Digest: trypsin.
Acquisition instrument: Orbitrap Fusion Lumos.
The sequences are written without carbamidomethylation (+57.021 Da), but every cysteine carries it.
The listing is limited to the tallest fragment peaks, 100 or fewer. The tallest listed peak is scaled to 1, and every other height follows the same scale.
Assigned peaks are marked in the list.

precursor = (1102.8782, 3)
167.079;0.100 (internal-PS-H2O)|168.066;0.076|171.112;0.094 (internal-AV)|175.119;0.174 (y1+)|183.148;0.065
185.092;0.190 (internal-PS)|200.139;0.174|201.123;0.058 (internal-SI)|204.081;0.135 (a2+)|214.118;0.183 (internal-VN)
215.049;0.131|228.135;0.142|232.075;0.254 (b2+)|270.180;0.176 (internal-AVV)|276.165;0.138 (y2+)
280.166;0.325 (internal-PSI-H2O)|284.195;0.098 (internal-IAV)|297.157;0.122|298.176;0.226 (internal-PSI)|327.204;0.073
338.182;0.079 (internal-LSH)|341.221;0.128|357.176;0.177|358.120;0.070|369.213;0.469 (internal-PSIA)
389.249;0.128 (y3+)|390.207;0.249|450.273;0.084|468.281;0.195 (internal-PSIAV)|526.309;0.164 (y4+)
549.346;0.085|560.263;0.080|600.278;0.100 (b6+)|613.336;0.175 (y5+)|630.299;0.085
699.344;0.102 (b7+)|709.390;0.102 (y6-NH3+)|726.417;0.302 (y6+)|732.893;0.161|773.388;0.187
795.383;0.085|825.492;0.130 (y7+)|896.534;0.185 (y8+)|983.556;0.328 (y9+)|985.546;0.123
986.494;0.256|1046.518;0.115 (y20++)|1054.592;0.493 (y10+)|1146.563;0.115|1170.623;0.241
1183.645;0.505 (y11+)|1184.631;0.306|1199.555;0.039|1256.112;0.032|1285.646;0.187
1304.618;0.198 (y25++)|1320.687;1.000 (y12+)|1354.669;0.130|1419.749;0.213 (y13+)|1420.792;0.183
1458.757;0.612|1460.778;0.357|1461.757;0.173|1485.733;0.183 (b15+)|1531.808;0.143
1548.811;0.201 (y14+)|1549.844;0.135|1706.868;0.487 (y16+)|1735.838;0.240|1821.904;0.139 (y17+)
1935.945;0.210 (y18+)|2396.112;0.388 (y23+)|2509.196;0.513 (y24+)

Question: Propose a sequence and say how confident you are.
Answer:
1. ACPSIAVVLSGCGVNDGTEVHEASAVLSHITR (prob. 99%)

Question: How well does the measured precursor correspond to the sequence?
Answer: Expected m/z 1102.8784; deviation -0.1 ppm.